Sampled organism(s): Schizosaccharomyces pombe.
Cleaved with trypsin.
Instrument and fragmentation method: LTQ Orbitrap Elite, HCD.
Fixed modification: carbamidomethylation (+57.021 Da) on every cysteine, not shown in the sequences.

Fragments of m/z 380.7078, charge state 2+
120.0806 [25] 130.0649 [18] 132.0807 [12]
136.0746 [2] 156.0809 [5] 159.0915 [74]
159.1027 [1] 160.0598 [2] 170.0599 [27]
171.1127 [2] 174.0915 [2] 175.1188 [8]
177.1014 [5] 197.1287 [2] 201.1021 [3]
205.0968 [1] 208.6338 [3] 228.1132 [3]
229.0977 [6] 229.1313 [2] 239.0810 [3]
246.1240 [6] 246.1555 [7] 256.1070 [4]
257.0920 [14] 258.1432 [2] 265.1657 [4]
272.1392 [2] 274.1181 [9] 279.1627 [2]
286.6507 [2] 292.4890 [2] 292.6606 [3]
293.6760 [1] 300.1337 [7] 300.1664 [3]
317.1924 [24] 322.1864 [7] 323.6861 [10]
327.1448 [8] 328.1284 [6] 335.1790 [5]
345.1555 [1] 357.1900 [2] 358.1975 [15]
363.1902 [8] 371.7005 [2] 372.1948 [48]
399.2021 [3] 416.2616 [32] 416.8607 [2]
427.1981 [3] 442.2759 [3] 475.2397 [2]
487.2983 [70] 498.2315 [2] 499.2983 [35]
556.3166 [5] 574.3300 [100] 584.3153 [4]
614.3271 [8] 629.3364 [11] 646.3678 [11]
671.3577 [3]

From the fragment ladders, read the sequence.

For precursor m/z 380.7078 and charge 2+: neutral mass 759.401 Da.

y ladder (C-terminus first), start = water + proton (19.018):
y1 175.1188: +156.1010 = R
y2 246.1555: +71.0367 = A
y3 317.1924: +71.0369 = A
y4 416.2616: +99.0692 = V
y5 487.2983: +71.0367 = A
y6 574.3300: +87.0317 = S
Beyond the last y ion, up to the whole peptide (MH+): 186.08 = W

Stepping through the b ions from the N-terminus, beginning from a proton (1.007):
b2 274.1181: +273.1108 = possibly C(+57.02) + L/I, or S + W (order not shown)
b3 345.1555: +71.0374 = A

Match = WSAVAAR, mass (calc.) = 759.403 Da.

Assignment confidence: confident
Marked peaks:
ion	m/z
y1	175.1188
y2	246.1555
y3	317.1924
y4	416.2616
y4²⁺	208.6338
y5	487.2983
y6	574.3300
b2	274.1181
b3	345.1555
y2-NH3	229.1313
y3-NH3	300.1664
y6-H2O	556.3166
b2-H2O	256.1070
b3-H2O	327.1448
a2	246.1240
prec-H2O²⁺	371.7005
prec-NH3²⁺	372.1948
internal AV	171.1127
internal SAV	258.1432
imm W	159.0915